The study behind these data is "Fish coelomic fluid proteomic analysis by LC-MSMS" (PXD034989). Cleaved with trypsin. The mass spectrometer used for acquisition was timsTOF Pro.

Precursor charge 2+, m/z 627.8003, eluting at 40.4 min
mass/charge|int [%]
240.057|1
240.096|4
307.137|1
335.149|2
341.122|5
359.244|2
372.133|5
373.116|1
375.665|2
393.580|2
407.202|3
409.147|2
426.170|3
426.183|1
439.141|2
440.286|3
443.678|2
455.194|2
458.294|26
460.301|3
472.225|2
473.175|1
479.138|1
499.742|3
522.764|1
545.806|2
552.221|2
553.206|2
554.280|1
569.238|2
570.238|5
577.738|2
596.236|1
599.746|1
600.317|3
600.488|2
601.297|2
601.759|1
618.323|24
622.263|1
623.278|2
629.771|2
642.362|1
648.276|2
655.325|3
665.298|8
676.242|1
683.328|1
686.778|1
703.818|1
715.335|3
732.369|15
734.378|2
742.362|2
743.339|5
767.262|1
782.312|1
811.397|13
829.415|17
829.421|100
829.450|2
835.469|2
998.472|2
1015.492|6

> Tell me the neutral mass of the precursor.
1253.586 Da, i.e. (m/z − 1.00728) × 2.

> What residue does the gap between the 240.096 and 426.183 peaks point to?
A gap of 186.087 fits tryptophan (W), residue mass 186.079.

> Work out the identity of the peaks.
{"y4": 458.294, "y5": 618.323, "y6": 732.369, "y7": 829.421, "y8": 1015.492, "b2": 240.096, "b3": 426.183, "y4-H2O": 440.286, "y5-H2O": 600.317, "y5-NH3": 601.297, "y6-NH3": 715.335, "y7-H2O": 811.397, "y8-NH3": 998.472, "y8-NH3(2+)": 499.742, "b3-NH3": 409.147, "int. PNC(+57.02)": 372.133, "int. NC(+57.02)PT": 473.175}

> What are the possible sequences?
(-17.03)-QQWPNC(+57.02)PTLK
How sure: 99%

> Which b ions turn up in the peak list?
b2 and b3.